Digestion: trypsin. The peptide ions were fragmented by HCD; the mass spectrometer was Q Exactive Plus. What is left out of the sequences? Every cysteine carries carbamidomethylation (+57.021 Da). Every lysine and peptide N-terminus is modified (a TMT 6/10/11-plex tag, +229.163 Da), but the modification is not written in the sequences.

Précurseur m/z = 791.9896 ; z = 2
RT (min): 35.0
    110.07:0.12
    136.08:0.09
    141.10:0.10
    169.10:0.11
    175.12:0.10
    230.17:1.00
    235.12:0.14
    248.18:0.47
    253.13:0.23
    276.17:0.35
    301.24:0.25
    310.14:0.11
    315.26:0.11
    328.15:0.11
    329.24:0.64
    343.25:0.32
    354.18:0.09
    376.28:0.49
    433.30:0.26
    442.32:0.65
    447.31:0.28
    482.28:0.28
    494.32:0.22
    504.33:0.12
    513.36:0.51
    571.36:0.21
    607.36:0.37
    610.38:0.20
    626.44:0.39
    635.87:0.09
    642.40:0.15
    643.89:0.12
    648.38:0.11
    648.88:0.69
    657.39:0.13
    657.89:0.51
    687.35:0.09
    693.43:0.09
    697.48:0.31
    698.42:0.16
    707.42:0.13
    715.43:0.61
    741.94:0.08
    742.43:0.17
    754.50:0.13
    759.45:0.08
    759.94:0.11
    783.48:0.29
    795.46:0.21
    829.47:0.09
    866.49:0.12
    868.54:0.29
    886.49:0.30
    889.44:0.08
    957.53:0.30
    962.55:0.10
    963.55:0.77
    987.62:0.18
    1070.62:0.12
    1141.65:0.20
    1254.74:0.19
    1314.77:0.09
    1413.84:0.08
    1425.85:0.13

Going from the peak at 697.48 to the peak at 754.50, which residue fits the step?
A residue mass of 57.02, that of glycine (G), matches the observed gap of 57.02.

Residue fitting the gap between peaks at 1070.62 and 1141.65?
Gap 71.03: alanine (A), residue mass 71.04.

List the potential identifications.
1) VIALAGNPNAGK	very strong

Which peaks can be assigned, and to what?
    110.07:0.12 n/a
    136.08:0.09 n/a
    141.10:0.10 n/a
    169.10:0.11 n/a
    175.12:0.10 n/a
    230.17:1.00 intact tag
    235.12:0.14 n/a
    248.18:0.47 n/a
    253.13:0.23 n/a
    276.17:0.35 n/a
    301.24:0.25 a1+
    310.14:0.11 n/a
    315.26:0.11 n/a
    328.15:0.11 n/a
    329.24:0.64 b1+
    343.25:0.32 n/a
    354.18:0.09 n/a
    376.28:0.49 y1+
    433.30:0.26 y2+
    442.32:0.65 b2+
    447.31:0.28 n/a
    482.28:0.28 n/a
    494.32:0.22 n/a
    504.33:0.12 y3+
    513.36:0.51 b3+
    571.36:0.21 n/a
    607.36:0.37 n/a
    610.38:0.20 n/a
    626.44:0.39 b4+
    635.87:0.09 n/a
    642.40:0.15 n/a
    643.89:0.12 n/a
    648.38:0.11 n/a
    648.88:0.69 n/a
    657.39:0.13 n/a
    657.89:0.51 n/a
    687.35:0.09 n/a
    693.43:0.09 n/a
    697.48:0.31 b5+
    698.42:0.16 n/a
    707.42:0.13 n/a
    715.43:0.61 y5+
    741.94:0.08 n/a
    742.43:0.17 n/a
    754.50:0.13 b6+
    759.45:0.08 n/a
    759.94:0.11 n/a
    783.48:0.29 parent-NH3++
    795.46:0.21 n/a
    829.47:0.09 y6+
    866.49:0.12 n/a
    868.54:0.29 b7+
    886.49:0.30 y7+
    889.44:0.08 n/a
    957.53:0.30 y8+
    962.55:0.10 n/a
    963.55:0.77 n/a
    987.62:0.18 n/a
    1070.62:0.12 y9+
    1141.65:0.20 y10+
    1254.74:0.19 y11+
    1314.77:0.09 n/a
    1413.84:0.08 n/a
    1425.85:0.13 n/a